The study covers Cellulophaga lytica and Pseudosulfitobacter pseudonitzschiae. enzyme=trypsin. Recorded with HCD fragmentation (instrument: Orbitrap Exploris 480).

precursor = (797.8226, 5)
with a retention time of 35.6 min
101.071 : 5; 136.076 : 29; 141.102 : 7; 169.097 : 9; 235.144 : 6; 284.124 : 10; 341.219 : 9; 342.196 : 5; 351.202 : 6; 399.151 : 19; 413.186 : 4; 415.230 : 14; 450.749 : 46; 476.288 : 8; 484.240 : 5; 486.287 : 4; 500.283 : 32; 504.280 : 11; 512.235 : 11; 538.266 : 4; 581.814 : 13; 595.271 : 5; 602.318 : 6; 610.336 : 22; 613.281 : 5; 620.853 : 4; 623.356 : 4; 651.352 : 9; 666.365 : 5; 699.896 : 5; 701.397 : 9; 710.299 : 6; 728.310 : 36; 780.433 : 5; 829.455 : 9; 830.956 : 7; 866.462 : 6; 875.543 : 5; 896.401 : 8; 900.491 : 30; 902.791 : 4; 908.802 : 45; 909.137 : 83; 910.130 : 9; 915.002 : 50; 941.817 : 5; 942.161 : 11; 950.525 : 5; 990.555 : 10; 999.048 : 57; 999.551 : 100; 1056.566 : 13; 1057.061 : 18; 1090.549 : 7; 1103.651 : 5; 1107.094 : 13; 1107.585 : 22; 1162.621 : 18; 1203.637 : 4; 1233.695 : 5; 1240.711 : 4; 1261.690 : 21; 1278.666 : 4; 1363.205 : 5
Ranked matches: {"RGSITSVQAVYVPADDLTDPAPATTFAHLDATTVLSRK": "99%"}
Modifications: none
Elemental formula: C175H282N48O58
Calculated mass: 3984.0593 Da
Bonds covered: 20 of 37
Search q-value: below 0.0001
Source protein: ATP synthase subunit beta (atpD, F0RER9)
Precursor neutral mass: 3984.077 Da
Residues whose order the peaks leave open: R1-S6, P13-A14, D15-L17, T25-A27, A31-K38
Fragment annotation:
y8 875.543
y9 990.555
y10 1103.651
y11 1240.711
y11^2 620.853
y14^2 780.433
y15^2 830.956
y16^2 866.462
y17^2 915.002
y17^3 610.336
y18^2 950.525
y19^2 999.048
y19^3 666.365
y20^2 1056.566
y21^2 1107.094
y24^2 1278.666
y26^3 908.802
y27^3 941.817
b6 602.318
b7 701.397
b7^2 351.202
b8 829.455
b8^2 415.230
b9 900.491
b9^2 450.749
b10 999.551
b10^2 500.283
b11 1162.621
b11^2 581.814
b12 1261.690
b7-H2O^2 342.196
a12 1233.695
PA-CO internal 141.102
PA internal 169.097
PAD internal 284.124
PADD internal 399.151
PADDL internal 512.235
PADDLT internal 613.281
immonium Q 101.071
immonium Y 136.076
y26^3 M+1 909.137
y20^2 M+1 1057.061